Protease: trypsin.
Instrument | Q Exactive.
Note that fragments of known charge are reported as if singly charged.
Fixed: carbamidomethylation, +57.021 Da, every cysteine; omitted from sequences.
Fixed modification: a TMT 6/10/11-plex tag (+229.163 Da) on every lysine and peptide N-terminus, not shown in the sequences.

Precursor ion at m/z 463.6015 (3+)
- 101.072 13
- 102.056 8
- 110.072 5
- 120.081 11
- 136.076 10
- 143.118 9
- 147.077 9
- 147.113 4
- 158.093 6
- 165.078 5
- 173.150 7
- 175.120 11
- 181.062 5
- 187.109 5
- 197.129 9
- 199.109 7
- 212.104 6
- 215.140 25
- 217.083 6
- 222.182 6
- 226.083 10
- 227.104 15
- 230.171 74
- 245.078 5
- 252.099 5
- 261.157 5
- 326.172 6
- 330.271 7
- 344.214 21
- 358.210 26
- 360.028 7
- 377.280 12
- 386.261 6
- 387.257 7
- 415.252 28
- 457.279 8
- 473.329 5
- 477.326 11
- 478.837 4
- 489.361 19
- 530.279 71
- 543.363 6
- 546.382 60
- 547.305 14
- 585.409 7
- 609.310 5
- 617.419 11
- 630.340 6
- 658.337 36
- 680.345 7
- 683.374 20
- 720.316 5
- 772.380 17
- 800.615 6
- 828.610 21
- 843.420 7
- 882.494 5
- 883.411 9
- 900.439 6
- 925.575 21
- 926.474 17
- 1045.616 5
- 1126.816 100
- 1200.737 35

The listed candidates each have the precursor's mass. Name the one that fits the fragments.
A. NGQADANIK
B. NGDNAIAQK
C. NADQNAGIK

Answer: C

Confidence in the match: 99%
Matched peaks:
imm. Q	101.072
cleaved tag	230.171
b1	344.214
a2	387.257
b2	415.252
y2	489.361
b3	530.279
y3	546.382
y4	617.419
a4	630.340
b4	658.337
b5	772.380
b6	843.420
b7-NH3	883.411
b7	900.439